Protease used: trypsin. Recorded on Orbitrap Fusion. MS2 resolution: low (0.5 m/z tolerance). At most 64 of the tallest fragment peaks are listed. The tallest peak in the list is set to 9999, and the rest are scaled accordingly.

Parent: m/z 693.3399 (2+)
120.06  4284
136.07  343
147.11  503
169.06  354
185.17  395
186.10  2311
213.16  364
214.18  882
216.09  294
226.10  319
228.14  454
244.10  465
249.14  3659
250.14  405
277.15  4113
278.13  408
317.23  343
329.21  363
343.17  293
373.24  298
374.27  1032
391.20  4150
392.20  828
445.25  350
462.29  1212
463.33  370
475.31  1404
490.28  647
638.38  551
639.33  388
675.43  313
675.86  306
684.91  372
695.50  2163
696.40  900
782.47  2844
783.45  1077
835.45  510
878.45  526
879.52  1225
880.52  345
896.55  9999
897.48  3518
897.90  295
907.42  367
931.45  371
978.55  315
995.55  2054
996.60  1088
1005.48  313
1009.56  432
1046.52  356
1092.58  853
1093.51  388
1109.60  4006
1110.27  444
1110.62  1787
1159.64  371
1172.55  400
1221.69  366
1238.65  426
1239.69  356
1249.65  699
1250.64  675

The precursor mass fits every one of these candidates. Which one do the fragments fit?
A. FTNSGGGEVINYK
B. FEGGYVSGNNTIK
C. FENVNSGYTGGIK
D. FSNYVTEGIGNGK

Choice C (FENVNSGYTGGIK). Series b and y, matched ions: 5 for A, 8 for B, 14 for C and 4 for D.

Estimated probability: 99%
Fragment annotation: {"immonium Y": 136.07, "y1": 147.11, "a2": 249.14, "b2": 277.15, "y3": 317.23, "b3-18": 373.24, "y4": 374.27, "b3": 391.20, "b3 M+1": 392.20, "a4": 462.29, "y5": 475.31, "b4": 490.28, "y6": 638.38, "y7": 695.50, "y7 M+1": 696.40, "y8": 782.47, "y8 M+1": 783.45, "y9-18": 878.45, "y9-17": 879.52, "y9-17 M+1": 880.52, "y9": 896.55, "y9 M+1": 897.48, "y10-17": 978.55, "y10": 995.55, "y10 M+1": 996.60, "y11-17": 1092.58, "y11-17 M+1": 1093.51, "y11": 1109.60, "y12": 1238.65}